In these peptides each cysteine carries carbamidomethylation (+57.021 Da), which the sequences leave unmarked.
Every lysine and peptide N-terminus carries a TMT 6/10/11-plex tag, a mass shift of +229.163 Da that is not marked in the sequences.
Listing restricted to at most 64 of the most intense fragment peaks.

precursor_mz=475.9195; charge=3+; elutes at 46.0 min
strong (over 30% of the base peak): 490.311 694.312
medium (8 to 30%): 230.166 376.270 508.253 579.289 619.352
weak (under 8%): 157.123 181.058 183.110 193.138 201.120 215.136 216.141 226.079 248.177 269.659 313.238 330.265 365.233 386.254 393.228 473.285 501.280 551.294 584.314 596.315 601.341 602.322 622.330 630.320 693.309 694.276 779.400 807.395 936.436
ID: YDADLENK
Confidence: 99%
PTMs: only the fixed ones
Theoretical neutral mass: 1424.7553 Da
Error: -13.1 ppm
Cleavages seen: 7 of 7
Precursor neutral mass: 1424.737 Da
Peak assignments: 230.17 -> tag ion, 365.23 -> a1, 376.27 -> y1, 393.23 -> b1, 473.29 -> y2-NH3, 490.31 -> y2, 508.25 -> b2, 551.29 -> a3, 579.29 -> b3, 601.34 -> y3-H2O, 602.32 -> y3-NH3, 619.35 -> y3, 694.31 -> b4, 779.40 -> a5, 807.40 -> b5, 936.44 -> b6

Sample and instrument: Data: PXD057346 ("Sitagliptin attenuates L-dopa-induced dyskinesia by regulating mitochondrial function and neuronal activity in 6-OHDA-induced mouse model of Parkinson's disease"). Sample species: Mus musculus. The study tests whether sitagliptin, an antidiabetic drug, reduces L-dopa-induced dyskinesia in a mouse model of Parkinson's disease made by unilateral 6-OHDA lesion. Lesioned mice received L-dopa with vehicle or with sitagliptin for 11 days, and striatal proteomes were compared by TMT 11-plex labelling with high-pH fractionation. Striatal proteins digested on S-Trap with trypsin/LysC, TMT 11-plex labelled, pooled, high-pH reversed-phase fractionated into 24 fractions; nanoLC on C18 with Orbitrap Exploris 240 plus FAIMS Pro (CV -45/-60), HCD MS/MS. Sample details: run type: fraction series; material: striatum; mixed conditions: vehicle + L-dopa and sitagliptin + L-dopa; fraction: fraction 01. The proteins underwent trypsin digestion. Setup: Orbitrap Exploris 240, HCD.